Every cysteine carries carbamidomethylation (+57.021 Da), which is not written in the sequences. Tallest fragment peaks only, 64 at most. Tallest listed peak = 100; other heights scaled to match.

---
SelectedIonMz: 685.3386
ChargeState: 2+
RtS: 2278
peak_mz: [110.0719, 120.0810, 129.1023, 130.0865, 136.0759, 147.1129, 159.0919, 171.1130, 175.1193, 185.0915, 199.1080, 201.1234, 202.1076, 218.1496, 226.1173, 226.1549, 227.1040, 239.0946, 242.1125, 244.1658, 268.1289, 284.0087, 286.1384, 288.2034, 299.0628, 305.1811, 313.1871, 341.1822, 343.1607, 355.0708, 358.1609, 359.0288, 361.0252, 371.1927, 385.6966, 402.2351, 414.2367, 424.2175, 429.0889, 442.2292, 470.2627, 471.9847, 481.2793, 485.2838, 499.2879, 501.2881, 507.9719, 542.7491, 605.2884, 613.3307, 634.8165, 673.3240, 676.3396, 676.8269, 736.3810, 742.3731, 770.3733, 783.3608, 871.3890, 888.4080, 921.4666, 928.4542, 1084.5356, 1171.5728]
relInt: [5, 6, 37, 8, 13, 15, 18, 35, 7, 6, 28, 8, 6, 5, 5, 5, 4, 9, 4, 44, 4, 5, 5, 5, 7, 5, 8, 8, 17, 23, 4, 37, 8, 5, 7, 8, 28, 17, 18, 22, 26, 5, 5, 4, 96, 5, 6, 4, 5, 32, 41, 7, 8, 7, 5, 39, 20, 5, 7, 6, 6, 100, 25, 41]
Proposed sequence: TPSGVWENPPSAK - secure
Modified residues: none | Chemical formula: C61H92N16O20 | Monoisotopic mass: 1368.6674 Da | Precursor mass error: -3.5 ppm | Protein: Vasculin-like protein 1 (GPBP1L1, Q9HC44) | Species: Homo sapiens
Peak assignments:
* 147.1129 = y_1
* 218.1496 = y_2
* 305.1811 = y_3
* 402.2351 = y_4
* 499.2879 = y_5
* 613.3307 = y_6
* 742.3731 = y_7
* 928.4542 = y_8
* 1084.5356 = y_10
* 1171.5728 = y_11
* 634.8165 = y_12 2+
* 199.1080 = b_2
* 286.1384 = b_3
* 343.1607 = b_4
* 442.2292 = b_5
* 871.3890 = b_8
* 129.1023 = y_1-H2O
* 130.0865 = y_1-NH3
* 201.1234 = y_2-NH3
* 481.2793 = y_5-H2O
* 268.1289 = b_3-H2O
* 424.2175 = b_5-H2O
* 171.1130 = a_2
* 414.2367 = a_5
* 676.3396 = precursor-H2O 2+
* 676.8269 = precursor-NH3 2+
* 185.0915 = int. PS
* 242.1125 = int. PSG
* 341.1822 = int. PSGV
* 159.0919 = immonium W

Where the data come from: Taxonomy: Homo sapiens. How were the ions fragmented? By HCD.